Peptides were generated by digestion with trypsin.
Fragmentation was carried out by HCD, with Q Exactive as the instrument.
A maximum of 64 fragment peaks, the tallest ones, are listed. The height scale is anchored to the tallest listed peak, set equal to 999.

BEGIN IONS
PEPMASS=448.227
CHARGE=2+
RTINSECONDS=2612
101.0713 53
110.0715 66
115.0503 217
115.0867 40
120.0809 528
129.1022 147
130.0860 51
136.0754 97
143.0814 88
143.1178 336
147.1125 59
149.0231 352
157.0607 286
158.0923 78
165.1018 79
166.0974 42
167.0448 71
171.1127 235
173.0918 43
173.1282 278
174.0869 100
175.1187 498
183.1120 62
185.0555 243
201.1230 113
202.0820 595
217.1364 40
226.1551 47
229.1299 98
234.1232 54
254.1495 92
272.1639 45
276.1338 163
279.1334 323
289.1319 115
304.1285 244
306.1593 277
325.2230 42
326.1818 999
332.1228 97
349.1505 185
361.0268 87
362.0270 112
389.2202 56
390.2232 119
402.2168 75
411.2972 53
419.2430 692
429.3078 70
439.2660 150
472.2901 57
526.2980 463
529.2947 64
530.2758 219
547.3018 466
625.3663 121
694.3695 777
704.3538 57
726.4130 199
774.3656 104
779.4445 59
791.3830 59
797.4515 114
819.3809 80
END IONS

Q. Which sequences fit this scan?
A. SNFQLMR (confidence 0.99)

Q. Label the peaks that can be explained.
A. y1 (175.1187) | y2 (306.1593) | y3 (419.2430) | y4 (547.3018) | y5 (694.3695) | b2 (202.0820) | b3 (349.1505) | y1-NH3 (158.0923) | y2-NH3 (289.1319) | y3-NH3 (402.2168) | y4-H2O (529.2947) | y4-NH3 (530.2758) | y6-NH3 (791.3830) | b2-NH3 (185.0555) | b3-NH3 (332.1228) | a2 (174.0869) | internal-FQ (276.1338) | internal-FQL (389.2202) | imm(Q) (101.0713) | imm(F) (120.0809)

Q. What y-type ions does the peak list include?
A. y1, y2, y3, y4 and y5.

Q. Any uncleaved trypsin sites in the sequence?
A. The peptide contains none.

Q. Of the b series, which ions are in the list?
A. b2 and b3.